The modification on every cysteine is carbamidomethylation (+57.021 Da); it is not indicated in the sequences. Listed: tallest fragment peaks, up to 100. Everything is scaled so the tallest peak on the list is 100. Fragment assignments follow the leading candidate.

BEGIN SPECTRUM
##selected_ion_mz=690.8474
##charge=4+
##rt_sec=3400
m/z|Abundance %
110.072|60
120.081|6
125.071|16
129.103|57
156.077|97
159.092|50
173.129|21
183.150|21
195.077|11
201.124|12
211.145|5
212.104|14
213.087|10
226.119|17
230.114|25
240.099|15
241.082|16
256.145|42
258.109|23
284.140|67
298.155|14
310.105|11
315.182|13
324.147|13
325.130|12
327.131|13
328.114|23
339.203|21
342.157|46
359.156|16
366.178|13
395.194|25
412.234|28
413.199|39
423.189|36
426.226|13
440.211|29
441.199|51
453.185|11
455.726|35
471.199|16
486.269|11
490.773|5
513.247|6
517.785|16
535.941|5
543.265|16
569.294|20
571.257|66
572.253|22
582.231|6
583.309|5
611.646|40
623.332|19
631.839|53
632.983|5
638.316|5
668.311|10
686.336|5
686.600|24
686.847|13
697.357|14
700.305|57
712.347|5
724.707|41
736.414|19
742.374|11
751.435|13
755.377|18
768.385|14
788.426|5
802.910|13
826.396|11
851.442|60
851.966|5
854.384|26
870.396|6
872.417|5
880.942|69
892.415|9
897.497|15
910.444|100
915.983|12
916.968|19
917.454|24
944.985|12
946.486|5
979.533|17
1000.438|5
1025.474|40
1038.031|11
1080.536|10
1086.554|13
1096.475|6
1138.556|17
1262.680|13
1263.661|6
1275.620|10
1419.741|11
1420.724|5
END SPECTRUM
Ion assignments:
ion	m/z
y1	156.08
y2	342.16
y3	471.20
y5	700.31
y7	910.44
y7++	455.73
y8	1025.47
y9	1138.56
y10	1275.62
y10++	638.32
y12++	768.39
y14++	880.94
y15++	944.99
y16++	1038.03
y17++	1086.55
y17+++	724.71
b2	258.11
y2-H2O	324.15
y3-H2O	453.19
y4-NH3	582.23
b2-H2O	240.10
b2-NH3	241.08
b3-H2O	327.13
b3-NH3	328.11
b4-H2O	440.21
b4-NH3	441.20
b5-H2O	571.26
b6-H2O	668.31
b7-H2O	854.38
b13-H2O++	802.91
b15-H2O++	916.97
b15-NH3++	917.45
a2	230.11
prec-H2O++++	686.34
SL-CO internal	173.13
PI-CO internal	183.15
SL internal	201.12
PI internal	211.15
DP internal	213.09
PQ internal	226.12
PW-CO internal	256.15
PW internal	284.14
WK internal	315.18
PQL internal	339.20
TQE internal	359.16
HLD internal	366.18
PWK internal	412.23
PQLF internal	486.27
FHLD internal	513.25
PITQE internal	569.29
PQLFH internal	623.33
PQLFHL internal	736.41
PITQEW internal	755.38
immonium H	110.07
immonium F	120.08
immonium W	159.09
Top hit: QESLMPWKPQLFHLDPITQEWH
Reliability: very high, 99%
Alternative assignments: nothing close
Chemical formula: C129H186N32O34S
Error: +2.7 ppm
Intensity explained: 68%
Protein's organism: Homo sapiens

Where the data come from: The sample under study is from Homo sapiens. Fragmentation was done with HCD.